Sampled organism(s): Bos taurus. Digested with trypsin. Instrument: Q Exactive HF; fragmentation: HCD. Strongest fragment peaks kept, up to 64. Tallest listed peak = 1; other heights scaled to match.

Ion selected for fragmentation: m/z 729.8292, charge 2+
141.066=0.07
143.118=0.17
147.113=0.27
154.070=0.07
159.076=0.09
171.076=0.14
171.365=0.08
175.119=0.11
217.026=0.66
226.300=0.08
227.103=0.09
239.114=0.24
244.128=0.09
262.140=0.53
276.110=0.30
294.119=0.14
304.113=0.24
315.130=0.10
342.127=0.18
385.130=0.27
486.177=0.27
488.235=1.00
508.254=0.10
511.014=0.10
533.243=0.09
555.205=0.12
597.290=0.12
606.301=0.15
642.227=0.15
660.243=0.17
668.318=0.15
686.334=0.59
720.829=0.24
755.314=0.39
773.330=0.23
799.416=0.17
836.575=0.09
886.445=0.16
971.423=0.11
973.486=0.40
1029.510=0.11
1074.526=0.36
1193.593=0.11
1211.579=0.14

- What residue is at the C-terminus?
  Lysine, written K.

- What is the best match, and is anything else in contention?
  SC(+57.02)HTSSLPTPEDK, probability 99%

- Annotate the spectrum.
  147.113 is y(1)+, 227.103 is int. PE, 239.114 is int. HT, 244.128 is y(2)-H2O+, 262.140 is y(2)+, 342.127 is int. PED, 385.130 is b(3)+, 486.177 is b(4)+, 488.235 is y(4)+, 555.205 is b(5)-H2O+, 597.290 is y(11)-H2O++, 606.301 is y(11)++, 642.227 is b(6)-H2O+, 660.243 is b(6)+, 668.318 is y(6)-H2O+, 686.334 is y(6)+, 720.829 is prec-H2O++, 755.314 is b(7)-H2O+, 773.330 is b(7)+, 799.416 is y(7)+, 886.445 is y(8)+, 971.423 is b(9)+, 973.486 is y(9)+, 1074.526 is y(10)+, 1193.593 is y(11)-H2O+, 1211.579 is y(11)+

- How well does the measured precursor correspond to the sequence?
  The theoretical value, m/z 729.8301, yields a relative error of -1.2 ppm.

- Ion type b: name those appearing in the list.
  b3, b4, b6, b7 and b9.